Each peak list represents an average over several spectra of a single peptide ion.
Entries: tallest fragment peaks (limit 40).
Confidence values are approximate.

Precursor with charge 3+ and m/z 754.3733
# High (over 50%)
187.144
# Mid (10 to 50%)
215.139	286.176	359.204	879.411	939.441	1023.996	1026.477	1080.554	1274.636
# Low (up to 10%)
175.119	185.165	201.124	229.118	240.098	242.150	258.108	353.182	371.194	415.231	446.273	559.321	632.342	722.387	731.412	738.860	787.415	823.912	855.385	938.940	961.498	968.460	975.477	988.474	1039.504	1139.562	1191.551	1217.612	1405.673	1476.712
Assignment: TIAVDDGIAMGHGGMLYSLPSR
Probability correct: 99%
PTMs: none
Formula: C97H157N27O31S2
Theoretical neutral mass: 2260.0980 Da
Share of listed intensity explained: 70%
Bond coverage: 13 of 21
From protein: Dihydroxy-acid dehydratase (ilvD, P05791)
Identified fragments:
- y1, 175.12
- a2, 187.14
- int(SL), 201.12
- b2, 215.14
- int(GIA), 242.15
- b3, 286.18
- y6-NH3 2+, 353.18
- y3, 359.20
- y5, 559.32
- y6, 722.39
- y14 2+, 738.86
- y16 2+, 823.91
- y18 2+, 938.94
- y18 2+ isotope, 939.44
- y19 2+, 988.47
- y20 2+, 1024.00
- y10, 1080.55
- y11, 1217.61
- y12, 1274.64
- y13, 1405.67
- y14, 1476.71

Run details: Origin (species): Escherichia coli. Fragmentation was done with HCD.